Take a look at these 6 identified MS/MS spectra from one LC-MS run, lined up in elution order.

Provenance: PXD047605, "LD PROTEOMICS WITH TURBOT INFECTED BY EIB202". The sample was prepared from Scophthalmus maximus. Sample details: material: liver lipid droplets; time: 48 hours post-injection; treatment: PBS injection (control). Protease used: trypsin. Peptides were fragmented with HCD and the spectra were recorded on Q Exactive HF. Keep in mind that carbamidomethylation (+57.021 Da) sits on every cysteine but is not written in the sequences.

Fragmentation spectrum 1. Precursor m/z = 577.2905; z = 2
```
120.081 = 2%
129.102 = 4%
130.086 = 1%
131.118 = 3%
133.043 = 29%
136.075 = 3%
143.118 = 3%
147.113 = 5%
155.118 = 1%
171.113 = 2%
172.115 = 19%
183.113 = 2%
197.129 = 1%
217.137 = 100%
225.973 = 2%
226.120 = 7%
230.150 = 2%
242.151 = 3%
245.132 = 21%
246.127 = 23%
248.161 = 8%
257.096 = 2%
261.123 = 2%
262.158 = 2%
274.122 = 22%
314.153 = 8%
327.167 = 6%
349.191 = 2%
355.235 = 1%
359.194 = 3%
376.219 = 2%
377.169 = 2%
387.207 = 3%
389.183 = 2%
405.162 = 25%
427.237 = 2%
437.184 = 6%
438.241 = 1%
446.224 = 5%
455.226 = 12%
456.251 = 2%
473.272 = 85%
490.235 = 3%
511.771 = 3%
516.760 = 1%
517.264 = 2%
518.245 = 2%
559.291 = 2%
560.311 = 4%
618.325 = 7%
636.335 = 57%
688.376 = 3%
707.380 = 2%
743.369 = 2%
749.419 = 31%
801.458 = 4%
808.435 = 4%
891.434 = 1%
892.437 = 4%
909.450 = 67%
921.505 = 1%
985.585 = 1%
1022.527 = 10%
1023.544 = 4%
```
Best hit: MLCIYPQTK [firm, 99%]
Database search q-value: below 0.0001
Source protein: Hemoglobin subunit alpha-1 (F2P81_022087, A0A2U9CLD1)
Peaks accounted for:
```
120.081 = 2% "unassigned"
129.102 = 4% "y_1-H2O"
130.086 = 1% "y_1-NH3"
131.118 = 3% "unassigned"
133.043 = 29% "Imm-C(cam)"
136.075 = 3% "Imm-Y"
143.118 = 3% "unassigned"
147.113 = 5% "y_1"
155.118 = 1% "unassigned"
171.113 = 2% "unassigned"
172.115 = 19% "unassigned"
183.113 = 2% "unassigned"
197.129 = 1% "unassigned"
217.137 = 100% "a_2"
225.973 = 2% "unassigned"
226.120 = 7% "internal PQ"
230.150 = 2% "y_2-H2O"
242.151 = 3% "unassigned"
245.132 = 21% "b_2"
246.127 = 23% "internal LC-CO"
248.161 = 8% "y_2"
257.096 = 2% "unassigned"
261.123 = 2% "internal YP"
262.158 = 2% "unassigned"
274.122 = 22% "internal LC"
314.153 = 8% "unassigned"
327.167 = 6% "internal PQT"
349.191 = 2% "unassigned"
355.235 = 1% "unassigned"
359.194 = 3% "y_3-NH3"
376.219 = 2% "y_3"
377.169 = 2% "a_3"
387.207 = 3% "internal LCI"
389.183 = 2% "internal YPQ"
405.162 = 25% "b_3"
427.237 = 2% "unassigned"
437.184 = 6% "internal CIY"
438.241 = 1% "unassigned"
446.224 = 5% "y_7-H2O(2+)"
455.226 = 12% "y_7(2+)"
456.251 = 2% "unassigned"
473.272 = 85% "y_4"
490.235 = 3% "unassigned"
511.771 = 3% "y_8(2+)"
516.760 = 1% "unassigned"
517.264 = 2% "unassigned"
518.245 = 2% "b_4"
559.291 = 2% "unassigned"
560.311 = 4% "unassigned"
618.325 = 7% "y_5-H2O"
636.335 = 57% "y_5"
688.376 = 3% "unassigned"
707.380 = 2% "unassigned"
743.369 = 2% "unassigned"
749.419 = 31% "y_6"
801.458 = 4% "unassigned"
808.435 = 4% "unassigned"
891.434 = 1% "y_7-H2O"
892.437 = 4% "unassigned"
909.450 = 67% "y_7"
921.505 = 1% "unassigned"
985.585 = 1% "unassigned"
1022.527 = 10% "y_8"
1023.544 = 4% "unassigned"
```

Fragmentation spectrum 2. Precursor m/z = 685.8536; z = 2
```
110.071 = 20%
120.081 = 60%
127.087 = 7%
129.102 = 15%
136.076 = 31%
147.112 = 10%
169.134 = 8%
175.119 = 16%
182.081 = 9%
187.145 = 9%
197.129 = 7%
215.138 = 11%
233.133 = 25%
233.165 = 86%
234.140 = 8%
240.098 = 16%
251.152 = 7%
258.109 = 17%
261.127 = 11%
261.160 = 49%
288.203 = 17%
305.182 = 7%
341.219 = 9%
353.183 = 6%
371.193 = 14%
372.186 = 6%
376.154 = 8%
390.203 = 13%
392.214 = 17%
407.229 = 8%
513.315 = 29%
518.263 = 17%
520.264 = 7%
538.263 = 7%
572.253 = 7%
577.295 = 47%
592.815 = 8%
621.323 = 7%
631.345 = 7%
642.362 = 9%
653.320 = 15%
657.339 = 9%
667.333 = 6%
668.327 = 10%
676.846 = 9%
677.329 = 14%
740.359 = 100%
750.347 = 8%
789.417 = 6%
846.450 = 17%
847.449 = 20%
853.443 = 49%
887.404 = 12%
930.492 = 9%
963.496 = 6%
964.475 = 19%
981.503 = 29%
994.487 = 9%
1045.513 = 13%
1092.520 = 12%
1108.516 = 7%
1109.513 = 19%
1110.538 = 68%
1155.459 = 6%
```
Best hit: FLEQIYGQSASK [firm, 99%]
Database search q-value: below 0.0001
Peaks accounted for:
```
110.071 = 20% "unassigned"
120.081 = 60% "Imm-F"
127.087 = 7% "unassigned"
129.102 = 15% "y_1-H2O"
136.076 = 31% "Imm-Y"
147.112 = 10% "y_1"
169.134 = 8% "unassigned"
175.119 = 16% "unassigned"
182.081 = 9% "unassigned"
187.145 = 9% "unassigned"
197.129 = 7% "unassigned"
215.138 = 11% "unassigned"
233.133 = 25% "unassigned"
233.165 = 86% "a_2"
234.140 = 8% "unassigned"
240.098 = 16% "internal EQ-H2O"
251.152 = 7% "unassigned"
258.109 = 17% "internal EQ"
261.127 = 11% "unassigned"
261.160 = 49% "b_2"
288.203 = 17% "unassigned"
305.182 = 7% "y_3"
341.219 = 9% "unassigned"
353.183 = 6% "internal LEQ-H2O"
371.193 = 14% "internal LEQ"
372.186 = 6% "unassigned"
376.154 = 8% "unassigned"
390.203 = 13% "b_3"
392.214 = 17% "y_4"
407.229 = 8% "unassigned"
513.315 = 29% "unassigned"
518.263 = 17% "b_4"
520.264 = 7% "unassigned"
538.263 = 7% "unassigned"
572.253 = 7% "unassigned"
577.295 = 47% "y_6"
592.815 = 8% "unassigned"
621.323 = 7% "unassigned"
631.345 = 7% "b_5"
642.362 = 9% "unassigned"
653.320 = 15% "unassigned"
657.339 = 9% "unassigned"
667.333 = 6% "unassigned"
668.327 = 10% "unassigned"
676.846 = 9% "parent-H2O(2+)"
677.329 = 14% "unassigned"
740.359 = 100% "y_7"
750.347 = 8% "unassigned"
789.417 = 6% "unassigned"
846.450 = 17% "unassigned"
847.449 = 20% "unassigned"
853.443 = 49% "y_8"
887.404 = 12% "unassigned"
930.492 = 9% "unassigned"
963.496 = 6% "y_9-H2O"
964.475 = 19% "y_9-NH3"
981.503 = 29% "y_9"
994.487 = 9% "unassigned"
1045.513 = 13% "unassigned"
1092.520 = 12% "unassigned"
1108.516 = 7% "unassigned"
1109.513 = 19% "unassigned"
1110.538 = 68% "y_10"
1155.459 = 6% "unassigned"
```

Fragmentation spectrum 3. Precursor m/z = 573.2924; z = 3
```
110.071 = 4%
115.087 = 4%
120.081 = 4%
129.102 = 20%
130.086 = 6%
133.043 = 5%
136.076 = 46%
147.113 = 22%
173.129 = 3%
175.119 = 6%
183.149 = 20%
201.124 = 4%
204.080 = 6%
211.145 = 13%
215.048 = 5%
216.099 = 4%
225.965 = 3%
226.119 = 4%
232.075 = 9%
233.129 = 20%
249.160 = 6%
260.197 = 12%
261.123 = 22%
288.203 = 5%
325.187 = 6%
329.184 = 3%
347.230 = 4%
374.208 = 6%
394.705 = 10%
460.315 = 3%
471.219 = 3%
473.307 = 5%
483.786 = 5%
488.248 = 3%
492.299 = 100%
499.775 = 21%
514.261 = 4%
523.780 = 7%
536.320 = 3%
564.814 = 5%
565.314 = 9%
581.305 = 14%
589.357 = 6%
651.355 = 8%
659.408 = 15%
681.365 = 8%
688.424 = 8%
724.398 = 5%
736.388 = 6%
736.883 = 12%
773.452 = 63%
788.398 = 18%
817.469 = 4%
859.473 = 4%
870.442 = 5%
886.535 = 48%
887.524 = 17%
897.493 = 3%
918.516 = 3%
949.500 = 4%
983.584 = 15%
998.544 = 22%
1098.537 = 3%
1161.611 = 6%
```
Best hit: DKPLACDTEVEISIK [good, 90%]
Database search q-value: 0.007
Peaks accounted for:
```
110.071 = 4% "unassigned"
115.087 = 4% "unassigned"
120.081 = 4% "unassigned"
129.102 = 20% "y_1-H2O"
130.086 = 6% "y_1-NH3"
133.043 = 5% "Imm-C(cam)"
136.076 = 46% "unassigned"
147.113 = 22% "y_1"
173.129 = 3% "unassigned"
175.119 = 6% "unassigned"
183.149 = 20% "unassigned"
201.124 = 4% "unassigned"
204.080 = 6% "unassigned"
211.145 = 13% "unassigned"
215.048 = 5% "unassigned"
216.099 = 4% "unassigned"
225.965 = 3% "unassigned"
226.119 = 4% "b_2-H2O"
232.075 = 9% "unassigned"
233.129 = 20% "unassigned"
249.160 = 6% "unassigned"
260.197 = 12% "y_2"
261.123 = 22% "unassigned"
288.203 = 5% "unassigned"
325.187 = 6% "unassigned"
329.184 = 3% "unassigned"
347.230 = 4% "y_3"
374.208 = 6% "unassigned"
394.705 = 10% "unassigned"
460.315 = 3% "y_4"
471.219 = 3% "unassigned"
473.307 = 5% "unassigned"
483.786 = 5% "unassigned"
488.248 = 3% "unassigned"
492.299 = 100% "unassigned"
499.775 = 21% "unassigned"
514.261 = 4% "unassigned"
523.780 = 7% "unassigned"
536.320 = 3% "unassigned"
564.814 = 5% "unassigned"
565.314 = 9% "unassigned"
581.305 = 14% "unassigned"
589.357 = 6% "y_5"
651.355 = 8% "unassigned"
659.408 = 15% "unassigned"
681.365 = 8% "unassigned"
688.424 = 8% "y_6"
724.398 = 5% "unassigned"
736.388 = 6% "unassigned"
736.883 = 12% "unassigned"
773.452 = 63% "unassigned"
788.398 = 18% "unassigned"
817.469 = 4% "y_7"
859.473 = 4% "unassigned"
870.442 = 5% "unassigned"
886.535 = 48% "unassigned"
887.524 = 17% "unassigned"
897.493 = 3% "unassigned"
918.516 = 3% "y_8"
949.500 = 4% "unassigned"
983.584 = 15% "unassigned"
998.544 = 22% "unassigned"
1098.537 = 3% "unassigned"
1161.611 = 6% "unassigned"
```
Apparently also in the isolation window: YPINSVNVLK, 2+, precursor 573.83. Ions: b_2 261.123, b_3 374.208, y_4 473.307, b_4 488.248, y_6 659.408, y_7 773.452, b_7 788.398, y_8 886.535, y_9 983.584

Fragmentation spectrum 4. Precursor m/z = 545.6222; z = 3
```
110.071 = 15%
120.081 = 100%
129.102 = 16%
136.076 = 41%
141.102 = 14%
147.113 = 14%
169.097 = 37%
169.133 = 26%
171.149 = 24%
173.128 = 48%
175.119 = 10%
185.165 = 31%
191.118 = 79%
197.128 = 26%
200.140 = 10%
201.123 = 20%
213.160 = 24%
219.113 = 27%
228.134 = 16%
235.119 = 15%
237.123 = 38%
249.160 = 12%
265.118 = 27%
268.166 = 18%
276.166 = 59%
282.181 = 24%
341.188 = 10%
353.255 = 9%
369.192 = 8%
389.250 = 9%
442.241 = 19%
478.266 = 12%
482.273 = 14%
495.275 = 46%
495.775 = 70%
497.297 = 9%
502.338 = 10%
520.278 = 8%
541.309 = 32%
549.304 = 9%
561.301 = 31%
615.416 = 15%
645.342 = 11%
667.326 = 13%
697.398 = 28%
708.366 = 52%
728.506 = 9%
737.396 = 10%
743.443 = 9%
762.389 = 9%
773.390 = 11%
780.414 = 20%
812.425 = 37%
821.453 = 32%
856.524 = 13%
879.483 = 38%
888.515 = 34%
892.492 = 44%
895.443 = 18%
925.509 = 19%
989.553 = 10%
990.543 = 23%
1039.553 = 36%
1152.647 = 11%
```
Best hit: AFTYINLDGVVTGHK [firm, 99%]
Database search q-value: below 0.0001
Source protein: Transferrin receptor protein 1 (C8B, A0A2U9BKI9)
Peaks accounted for:
```
110.071 = 15% "Imm-H"
120.081 = 100% "Imm-F"
129.102 = 16% "y_1-H2O"
136.076 = 41% "Imm-Y"
141.102 = 14% "unassigned"
147.113 = 14% "y_1"
169.097 = 37% "unassigned"
169.133 = 26% "unassigned"
171.149 = 24% "unassigned"
173.128 = 48% "unassigned"
175.119 = 10% "unassigned"
185.165 = 31% "unassigned"
191.118 = 79% "a_2"
197.128 = 26% "unassigned"
200.140 = 10% "unassigned"
201.123 = 20% "unassigned"
213.160 = 24% "unassigned"
219.113 = 27% "b_2"
228.134 = 16% "unassigned"
235.119 = 15% "unassigned"
237.123 = 38% "unassigned"
249.160 = 12% "unassigned"
265.118 = 27% "unassigned"
268.166 = 18% "unassigned"
276.166 = 59% "unassigned"
282.181 = 24% "unassigned"
341.188 = 10% "unassigned"
353.255 = 9% "unassigned"
369.192 = 8% "unassigned"
389.250 = 9% "unassigned"
442.241 = 19% "y_4"
478.266 = 12% "unassigned"
482.273 = 14% "unassigned"
495.275 = 46% "unassigned"
495.775 = 70% "unassigned"
497.297 = 9% "unassigned"
502.338 = 10% "unassigned"
520.278 = 8% "y_10(2+)"
541.309 = 32% "y_5"
549.304 = 9% "unassigned"
561.301 = 31% "unassigned"
615.416 = 15% "unassigned"
645.342 = 11% "unassigned"
667.326 = 13% "unassigned"
697.398 = 28% "y_7"
708.366 = 52% "unassigned"
728.506 = 9% "unassigned"
737.396 = 10% "unassigned"
743.443 = 9% "unassigned"
762.389 = 9% "unassigned"
773.390 = 11% "unassigned"
780.414 = 20% "unassigned"
812.425 = 37% "y_8"
821.453 = 32% "unassigned"
856.524 = 13% "unassigned"
879.483 = 38% "unassigned"
888.515 = 34% "unassigned"
892.492 = 44% "unassigned"
895.443 = 18% "unassigned"
925.509 = 19% "y_9"
989.553 = 10% "unassigned"
990.543 = 23% "unassigned"
1039.553 = 36% "y_10"
1152.647 = 11% "unassigned"
```
Apparently also in the isolation window: VPALFGIDTR, 2+, precursor 544.81. Ions: y_1 175.119, b_2 197.128, b_3 268.166, y_2 276.166, y_5 561.301, y_6 708.366, y_7 821.453, y_8 892.492

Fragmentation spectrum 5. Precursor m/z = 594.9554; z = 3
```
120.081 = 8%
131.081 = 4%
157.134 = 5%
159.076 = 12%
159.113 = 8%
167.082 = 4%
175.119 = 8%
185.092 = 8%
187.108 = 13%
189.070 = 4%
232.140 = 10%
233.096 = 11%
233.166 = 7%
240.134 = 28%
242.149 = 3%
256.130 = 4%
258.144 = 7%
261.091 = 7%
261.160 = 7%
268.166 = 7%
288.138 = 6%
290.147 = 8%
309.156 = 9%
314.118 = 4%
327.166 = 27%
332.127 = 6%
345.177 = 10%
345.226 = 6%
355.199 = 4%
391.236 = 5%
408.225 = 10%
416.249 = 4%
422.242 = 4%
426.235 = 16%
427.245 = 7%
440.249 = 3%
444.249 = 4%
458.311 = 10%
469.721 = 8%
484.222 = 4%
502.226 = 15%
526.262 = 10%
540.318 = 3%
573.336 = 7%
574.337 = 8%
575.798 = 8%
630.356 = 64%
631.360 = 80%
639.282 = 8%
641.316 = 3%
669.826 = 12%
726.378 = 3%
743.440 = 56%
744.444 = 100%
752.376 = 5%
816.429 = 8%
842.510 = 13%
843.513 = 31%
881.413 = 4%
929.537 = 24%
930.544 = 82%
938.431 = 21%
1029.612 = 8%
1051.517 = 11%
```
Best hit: EMALGMVIGELHPDDR [firm, 99%]
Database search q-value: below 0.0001
Peaks accounted for:
```
120.081 = 8% "unassigned"
131.081 = 4% "unassigned"
157.134 = 5% "unassigned"
159.076 = 12% "unassigned"
159.113 = 8% "unassigned"
167.082 = 4% "unassigned"
175.119 = 8% "y_1"
185.092 = 8% "unassigned"
187.108 = 13% "unassigned"
189.070 = 4% "unassigned"
232.140 = 10% "unassigned"
233.096 = 11% "a_2"
233.166 = 7% "unassigned"
240.134 = 28% "unassigned"
242.149 = 3% "unassigned"
256.130 = 4% "unassigned"
258.144 = 7% "unassigned"
261.091 = 7% "b_2"
261.160 = 7% "unassigned"
268.166 = 7% "unassigned"
288.138 = 6% "unassigned"
290.147 = 8% "y_2"
309.156 = 9% "unassigned"
314.118 = 4% "b_3-H2O"
327.166 = 27% "unassigned"
332.127 = 6% "b_3"
345.177 = 10% "unassigned"
345.226 = 6% "unassigned"
355.199 = 4% "unassigned"
391.236 = 5% "unassigned"
408.225 = 10% "unassigned"
416.249 = 4% "unassigned"
422.242 = 4% "unassigned"
426.235 = 16% "unassigned"
427.245 = 7% "unassigned"
440.249 = 3% "unassigned"
444.249 = 4% "unassigned"
458.311 = 10% "unassigned"
469.721 = 8% "y_8(2+)"
484.222 = 4% "b_5-H2O"
502.226 = 15% "b_5"
526.262 = 10% "y_9(2+)"
540.318 = 3% "unassigned"
573.336 = 7% "unassigned"
574.337 = 8% "unassigned"
575.798 = 8% "y_10(2+)"
630.356 = 64% "unassigned"
631.360 = 80% "unassigned"
639.282 = 8% "y_5"
641.316 = 3% "b_12(2+)"
669.826 = 12% "y_12(2+)"
726.378 = 3% "y_13(2+)"
743.440 = 56% "unassigned"
744.444 = 100% "unassigned"
752.376 = 5% "y_6"
816.429 = 8% "unassigned"
842.510 = 13% "unassigned"
843.513 = 31% "unassigned"
881.413 = 4% "y_7"
929.537 = 24% "unassigned"
930.544 = 82% "unassigned"
938.431 = 21% "y_8"
1029.612 = 8% "unassigned"
1051.517 = 11% "y_9"
```
Apparently also in the isolation window: ASVSVLGDILGR, 2+, precursor 593.84. Ions: b_2 159.076, y_2 232.140, b_3 258.144, b_4 345.177, y_3 345.226, b_5 444.249, y_4 458.311, y_5 573.336, y_6 630.356, y_7 743.440, y_8 842.510, y_9 929.537

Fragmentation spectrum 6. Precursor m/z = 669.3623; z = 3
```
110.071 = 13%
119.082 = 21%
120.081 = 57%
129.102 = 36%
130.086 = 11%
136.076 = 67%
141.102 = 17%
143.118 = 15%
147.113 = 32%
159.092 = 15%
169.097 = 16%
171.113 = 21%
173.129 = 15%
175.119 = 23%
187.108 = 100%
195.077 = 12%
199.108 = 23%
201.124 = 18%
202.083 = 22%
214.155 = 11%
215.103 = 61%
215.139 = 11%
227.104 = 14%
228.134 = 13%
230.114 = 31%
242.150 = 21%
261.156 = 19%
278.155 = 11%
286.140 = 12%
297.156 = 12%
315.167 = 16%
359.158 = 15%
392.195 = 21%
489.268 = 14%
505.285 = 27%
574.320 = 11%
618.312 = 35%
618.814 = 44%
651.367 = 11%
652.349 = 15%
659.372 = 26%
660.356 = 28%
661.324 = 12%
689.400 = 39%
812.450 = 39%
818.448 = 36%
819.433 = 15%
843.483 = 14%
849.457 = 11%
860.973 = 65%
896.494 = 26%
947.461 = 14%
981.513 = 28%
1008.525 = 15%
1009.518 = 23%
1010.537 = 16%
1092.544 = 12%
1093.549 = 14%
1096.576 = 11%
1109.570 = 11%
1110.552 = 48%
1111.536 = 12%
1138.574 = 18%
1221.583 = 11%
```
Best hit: DVAPPGIHQFTAIGLLDNK [good, 90%]
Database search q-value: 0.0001
Peaks accounted for:
```
110.071 = 13% "Imm-H"
119.082 = 21% "unassigned"
120.081 = 57% "Imm-F"
129.102 = 36% "y_1-H2O"
130.086 = 11% "y_1-NH3"
136.076 = 67% "unassigned"
141.102 = 17% "unassigned"
143.118 = 15% "unassigned"
147.113 = 32% "y_1"
159.092 = 15% "unassigned"
169.097 = 16% "unassigned"
171.113 = 21% "unassigned"
173.129 = 15% "unassigned"
175.119 = 23% "unassigned"
187.108 = 100% "a_2"
195.077 = 12% "unassigned"
199.108 = 23% "unassigned"
201.124 = 18% "unassigned"
202.083 = 22% "unassigned"
214.155 = 11% "unassigned"
215.103 = 61% "b_2"
215.139 = 11% "unassigned"
227.104 = 14% "unassigned"
228.134 = 13% "unassigned"
230.114 = 31% "unassigned"
242.150 = 21% "internal AIG"
261.156 = 19% "y_2"
278.155 = 11% "unassigned"
286.140 = 12% "b_3"
297.156 = 12% "unassigned"
315.167 = 16% "unassigned"
359.158 = 15% "y_3-NH3"
392.195 = 21% "unassigned"
489.268 = 14% "y_4"
505.285 = 27% "unassigned"
574.320 = 11% "y_16(3+)"
618.312 = 35% "unassigned"
618.814 = 44% "unassigned"
651.367 = 11% "unassigned"
652.349 = 15% "unassigned"
659.372 = 26% "y_6"
660.356 = 28% "unassigned"
661.324 = 12% "unassigned"
689.400 = 39% "unassigned"
812.450 = 39% "y_15(2+)"
818.448 = 36% "unassigned"
819.433 = 15% "unassigned"
843.483 = 14% "unassigned"
849.457 = 11% "unassigned"
860.973 = 65% "y_16(2+)"
896.494 = 26% "y_17(2+)"
947.461 = 14% "unassigned"
981.513 = 28% "unassigned"
1008.525 = 15% "unassigned"
1009.518 = 23% "unassigned"
1010.537 = 16% "unassigned"
1092.544 = 12% "unassigned"
1093.549 = 14% "unassigned"
1096.576 = 11% "unassigned"
1109.570 = 11% "unassigned"
1110.552 = 48% "unassigned"
1111.536 = 12% "unassigned"
1138.574 = 18% "unassigned"
1221.583 = 11% "unassigned"
```